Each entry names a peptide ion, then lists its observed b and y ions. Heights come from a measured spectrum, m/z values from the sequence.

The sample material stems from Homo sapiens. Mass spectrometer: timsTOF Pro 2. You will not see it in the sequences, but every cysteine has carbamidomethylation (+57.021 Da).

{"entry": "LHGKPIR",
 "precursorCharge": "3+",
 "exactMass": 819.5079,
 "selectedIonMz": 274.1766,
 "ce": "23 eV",
 "mass": [251.150,288.203,385.256,513.351,570.372],
 "ab": [40.6,97.2,100.0,9.4,97.2],
 "ann": ["b(2)","y(2)","y(3)","y(4)","y(5)"]}

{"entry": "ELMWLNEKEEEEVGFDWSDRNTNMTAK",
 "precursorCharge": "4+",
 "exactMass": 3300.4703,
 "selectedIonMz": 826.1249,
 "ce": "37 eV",
 "mass": [243.134,374.174,468.240,560.254,569.269,651.805,662.309,665.329,719.823,787.381,793.357,821.868,871.402,916.423,935.473,935.923,1000.444,1064.966,1129.487,1193.534,1258.056,1262.060,1542.671,1560.689,1642.728],
 "ab": [22.0,40.0,30.7,42.7,31.3,45.3,72.0,25.3,32.7,7.3,34.0,100.0,36.0,14.7,16.7,37.3,14.7,33.3,7.3,26.7,25.3,30.7,18.0,6.7,29.3],
 "ann": ["b(2)","b(3)","y(8)^2","b(4)","y(10)^2","b(10)^2","y(11)^2","y(6)","y(12)^2","b(6)","y(13)^2","y(14)^2","y(15)^2","b(7)","y(8)","y(16)^2","y(17)^2","y(18)^2","y(19)^2","y(20)^2","y(21)^2","b(20)^2","b(25)^2","b(12)","y(14)"]}

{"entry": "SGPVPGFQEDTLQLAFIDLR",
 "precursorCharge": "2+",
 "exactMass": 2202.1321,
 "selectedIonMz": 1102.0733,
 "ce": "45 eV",
 "mass": [341.182,403.230,495.256,642.325,663.382,770.383,847.504,899.426,975.562,1014.453,1189.694],
 "ab": [43.3,73.1,73.1,92.5,100.0,52.2,65.7,56.7,56.7,53.7,19.4],
 "ann": ["b(4)","y(3)","b(6)","b(7)","y(5)","b(8)","y(7)","b(9)","y(8)","b(10)","y(10)"]}

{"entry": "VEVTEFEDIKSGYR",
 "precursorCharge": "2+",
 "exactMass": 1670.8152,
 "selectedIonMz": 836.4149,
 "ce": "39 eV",
 "mass": [229.118,328.187,338.182,395.204,429.234,482.236,558.277,610.331,705.345,723.415,834.388,838.442,949.415,967.484,1062.499,1114.553,1243.595,1277.626,1344.643,1443.711,1572.754],
 "ab": [100.0,50.3,70.8,24.5,30.6,44.9,78.2,73.5,15.0,59.2,15.6,53.8,29.2,34.0,6.8,91.8,29.2,17.0,34.7,7.5,7.5],
 "ann": ["b(2)","b(3)","y(2)","y(3)","b(4)","y(4)","b(5)","y(5)","b(6)","y(6)","b(7)","y(7)","b(8)","y(8)","b(9)","y(9)","y(10)","b(11)","y(11)","y(12)","y(13)"]}

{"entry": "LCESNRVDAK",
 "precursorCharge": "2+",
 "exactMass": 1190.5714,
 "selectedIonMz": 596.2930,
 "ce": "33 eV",
 "mass": [218.150,274.122,333.177,403.165,432.245,490.197,588.346,702.389,760.341,789.421,859.409,918.464,974.436,1045.473,1078.495],
 "ab": [29.6,43.4,39.3,36.2,16.3,12.8,5.1,61.2,23.5,31.1,5.1,35.2,100.0,14.3,42.4],
 "ann": ["y(2)","b(2)","y(3)","b(3)","y(4)","b(4)","y(5)","y(6)","b(6)","y(7)","b(7)","y(8)","b(8)","b(9)","y(9)"]}

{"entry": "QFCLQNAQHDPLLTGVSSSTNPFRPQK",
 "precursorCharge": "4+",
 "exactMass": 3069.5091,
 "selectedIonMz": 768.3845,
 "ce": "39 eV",
 "mass": [276.134,372.224,386.727,436.165,443.748,528.325,537.788,549.249,581.304,624.820,670.296,674.354,675.394,702.865,726.838,753.389,772.446,809.931,886.489,914.999,955.465,972.513,987.537,1041.042,1074.569,1161.601,1248.633,1404.723,1505.771],
 "ab": [45.9,18.5,21.5,38.5,36.3,33.3,17.8,8.1,43.7,83.0,50.4,31.9,35.5,31.9,17.0,71.9,44.4,33.3,36.3,100.0,15.6,48.1,8.9,34.1,40.0,58.5,16.3,14.8,27.4],
 "ann": ["b(2)","y(3)","y(6)^2","b(3)","y(7)^2","y(4)","y(9)^2","b(4)","y(10)^2","y(11)^2","b(11)^2","y(12)^2","y(5)","y(13)^2","b(12)^2","y(14)^2","y(6)","y(15)^2","y(7)","y(17)^2","b(17)^2","y(18)^2","y(8)","y(19)^2","y(9)","y(10)","y(11)","y(13)","y(14)"]}

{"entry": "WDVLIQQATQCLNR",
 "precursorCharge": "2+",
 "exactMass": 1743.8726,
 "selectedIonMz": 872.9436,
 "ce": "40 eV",
 "mass": [289.162,302.114,401.182,402.246,514.266,562.277,627.350,690.335,755.409,791.383,862.420,883.467,990.479,1055.552,1118.537,1231.621,1344.705,1443.774],
 "ab": [9.6,97.1,100.0,9.6,47.1,68.3,42.3,28.9,9.6,45.2,29.8,28.9,12.5,37.5,51.9,45.2,21.2,9.6],
 "ann": ["y(2)","b(2)","b(3)","y(3)","b(4)","y(4)","b(5)","y(5)","b(6)","y(6)","y(7)","b(7)","y(8)","b(9)","y(9)","y(10)","y(11)","y(12)"]}

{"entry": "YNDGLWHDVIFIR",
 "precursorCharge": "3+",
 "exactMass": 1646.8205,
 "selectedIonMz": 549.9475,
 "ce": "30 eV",
 "mass": [274.681,278.114,288.203,435.271,450.259,543.298,548.355,647.424,685.864,737.362,742.886,762.451,899.510,1085.589,1255.695],
 "ab": [25.0,35.0,40.0,40.8,64.2,70.8,100.0,55.8,38.3,29.2,56.7,47.5,23.3,25.0,35.0],
 "ann": ["y(4)^2","b(2)","y(2)","y(3)","y(7)^2","y(8)^2","y(4)","y(5)","y(11)^2","b(12)^2","y(12)^2","y(6)","y(7)","y(8)","y(10)"]}

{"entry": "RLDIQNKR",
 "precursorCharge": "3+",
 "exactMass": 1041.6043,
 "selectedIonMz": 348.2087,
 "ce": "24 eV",
 "mass": [270.192,329.703,385.219,387.217,417.257,498.303,545.315,626.362,658.399,773.426],
 "ab": [28.0,18.9,100.0,22.0,43.2,52.3,57.6,21.2,33.3,7.6],
 "ann": ["b(2)","y(5)^2","b(3)","y(6)^2","y(3)","b(4)","y(4)","b(5)","y(5)","y(6)"]}